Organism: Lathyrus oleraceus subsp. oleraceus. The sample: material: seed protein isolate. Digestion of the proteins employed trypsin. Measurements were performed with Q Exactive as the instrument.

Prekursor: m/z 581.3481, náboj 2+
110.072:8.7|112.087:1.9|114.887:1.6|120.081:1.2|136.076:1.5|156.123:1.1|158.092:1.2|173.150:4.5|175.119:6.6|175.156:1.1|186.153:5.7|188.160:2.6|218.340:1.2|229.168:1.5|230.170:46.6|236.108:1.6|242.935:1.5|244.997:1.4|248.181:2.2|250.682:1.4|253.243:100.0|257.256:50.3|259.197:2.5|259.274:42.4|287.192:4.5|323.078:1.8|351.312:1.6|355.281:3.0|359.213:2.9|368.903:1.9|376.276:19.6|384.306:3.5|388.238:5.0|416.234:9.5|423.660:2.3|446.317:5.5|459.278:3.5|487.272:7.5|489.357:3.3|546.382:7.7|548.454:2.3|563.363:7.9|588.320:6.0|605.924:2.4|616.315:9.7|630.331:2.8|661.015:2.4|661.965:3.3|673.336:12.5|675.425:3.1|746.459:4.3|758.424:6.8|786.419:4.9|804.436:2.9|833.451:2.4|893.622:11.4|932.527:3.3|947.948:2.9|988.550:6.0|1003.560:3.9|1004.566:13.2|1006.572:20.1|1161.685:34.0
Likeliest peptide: [TMT6plex]-GEAEGIK[TMT6plex]
Conf.: confident
Molecular formula: C45[13C]8H90N10[15N]2O16
Calculated monoisotopic mass: 1160.6807 Da
Precursor error: +0.8 ppm
Share of listed intensity explained: 35%
Bond coverage: 6 of 6
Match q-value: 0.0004
From protein: Spermatogenesis-associated protein 20-like TRX domain-containing protein (KIW84_031038, A0A9D4XUR5)
Order not fixed by the main ion series: none
Matched peaks:
m/z 230.170: tag ion
m/z 259.197: a1
m/z 287.192: b1
m/z 376.276: y1
m/z 388.238: a2
m/z 416.234: b2
m/z 459.278: a3
m/z 487.272: b3
m/z 489.357: y2
m/z 546.382: y3
m/z 588.320: a4
m/z 616.315: b4
m/z 673.336: b5
m/z 675.425: y4
m/z 746.459: y5
m/z 758.424: a6
m/z 786.419: b6
m/z 1161.685: precursor